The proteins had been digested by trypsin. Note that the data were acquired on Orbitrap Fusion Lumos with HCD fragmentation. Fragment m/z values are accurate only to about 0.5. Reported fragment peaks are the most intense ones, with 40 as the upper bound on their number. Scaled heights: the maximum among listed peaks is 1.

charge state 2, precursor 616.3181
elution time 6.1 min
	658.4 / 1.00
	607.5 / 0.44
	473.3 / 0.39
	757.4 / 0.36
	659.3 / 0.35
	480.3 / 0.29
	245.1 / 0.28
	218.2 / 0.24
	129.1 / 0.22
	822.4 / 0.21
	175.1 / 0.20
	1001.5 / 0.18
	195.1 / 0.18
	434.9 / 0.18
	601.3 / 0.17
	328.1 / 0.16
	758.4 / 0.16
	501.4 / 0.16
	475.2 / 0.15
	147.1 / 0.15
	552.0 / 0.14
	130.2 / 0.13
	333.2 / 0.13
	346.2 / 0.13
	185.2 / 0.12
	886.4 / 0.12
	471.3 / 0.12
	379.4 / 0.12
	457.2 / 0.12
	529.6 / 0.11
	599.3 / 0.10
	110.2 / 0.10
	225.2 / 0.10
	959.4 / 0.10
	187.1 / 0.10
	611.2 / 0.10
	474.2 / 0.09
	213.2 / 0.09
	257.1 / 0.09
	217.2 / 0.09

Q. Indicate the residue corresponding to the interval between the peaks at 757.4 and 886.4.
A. The gap equals 129.0 and corresponds to glutamate (E), which has a residue mass of 129.0.

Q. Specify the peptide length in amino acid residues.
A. Its length is 11 residues.

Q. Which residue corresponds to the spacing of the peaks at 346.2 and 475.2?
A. The observed gap, 129.0, agrees with the residue mass of glutamate (E), 129.0.

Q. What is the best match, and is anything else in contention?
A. ETDEVGKGQIR, 99%

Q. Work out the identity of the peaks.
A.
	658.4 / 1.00 y6
	607.5 / 0.44 parent-H2O 2+
	473.3 / 0.39 y4
	757.4 / 0.36 y7
	659.3 / 0.35 y6 iso1
	480.3 / 0.29 n/a
	245.1 / 0.28 n/a
	218.2 / 0.24 n/a
	129.1 / 0.22 n/a
	822.4 / 0.21 n/a
	175.1 / 0.20 y1
	1001.5 / 0.18 y9
	195.1 / 0.18 n/a
	434.9 / 0.18 n/a
	601.3 / 0.17 y5
	328.1 / 0.16 b3-H2O
	758.4 / 0.16 y7 iso1
	501.4 / 0.16 y9 2+
	475.2 / 0.15 b4
	147.1 / 0.15 n/a
	552.0 / 0.14 y10 2+
	130.2 / 0.13 n/a
	333.2 / 0.13 n/a
	346.2 / 0.13 b3
	185.2 / 0.12 n/a
	886.4 / 0.12 y8
	471.3 / 0.12 n/a
	379.4 / 0.12 y7 2+
	457.2 / 0.12 b4-H2O
	529.6 / 0.11 n/a
	599.3 / 0.10 n/a
	110.2 / 0.10 n/a
	225.2 / 0.10 n/a
	959.4 / 0.10 n/a
	187.1 / 0.10 n/a
	611.2 / 0.10 n/a
	474.2 / 0.09 y4 iso1
	213.2 / 0.09 b2-H2O
	257.1 / 0.09 n/a
	217.2 / 0.09 n/a